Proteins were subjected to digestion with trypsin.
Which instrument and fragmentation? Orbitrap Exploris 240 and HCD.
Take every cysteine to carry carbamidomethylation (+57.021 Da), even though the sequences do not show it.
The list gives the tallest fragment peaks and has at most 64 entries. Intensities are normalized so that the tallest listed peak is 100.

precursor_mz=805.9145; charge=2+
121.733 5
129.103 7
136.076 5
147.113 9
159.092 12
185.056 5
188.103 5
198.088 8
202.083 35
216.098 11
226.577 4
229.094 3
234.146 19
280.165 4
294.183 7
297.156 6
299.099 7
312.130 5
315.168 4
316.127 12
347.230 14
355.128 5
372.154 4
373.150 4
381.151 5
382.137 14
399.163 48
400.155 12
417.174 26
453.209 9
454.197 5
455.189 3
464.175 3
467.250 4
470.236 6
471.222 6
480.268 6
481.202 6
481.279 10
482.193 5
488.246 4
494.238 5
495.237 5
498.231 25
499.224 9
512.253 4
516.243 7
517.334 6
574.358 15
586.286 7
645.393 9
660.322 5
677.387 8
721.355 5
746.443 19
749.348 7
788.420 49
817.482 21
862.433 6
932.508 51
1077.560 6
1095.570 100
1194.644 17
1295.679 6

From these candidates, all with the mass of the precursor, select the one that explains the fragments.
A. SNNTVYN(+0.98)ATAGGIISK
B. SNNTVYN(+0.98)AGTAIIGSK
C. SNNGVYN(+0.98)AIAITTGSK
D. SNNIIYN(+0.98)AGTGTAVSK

Choice A (SNNTVYN(+0.98)ATAGGIISK).

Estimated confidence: 99%
Assigned peaks: {"147.113": "y1", "234.146": "y2", "347.230": "y3", "517.334": "y5", "574.358": "y6", "645.393": "y7", "746.443": "y8", "817.482": "y9", "932.508": "y10", "1095.570": "y11", "1194.644": "y12", "1295.679": "y13", "202.083": "b2", "316.127": "b3", "417.174": "b4", "516.243": "b5", "129.103": "y1-H2O", "1077.560": "y11-H2O", "185.056": "b2-NH3", "299.099": "b3-NH3", "399.163": "b4-H2O", "498.231": "b5-H2O", "488.246": "a5", "188.103": "int NT-CO", "198.088": "int NT-H2O", "216.098": "int NT", "229.094": "int NN", "297.156": "int NTV-H2O", "315.168": "int NTV", "136.076": "immonium Y"}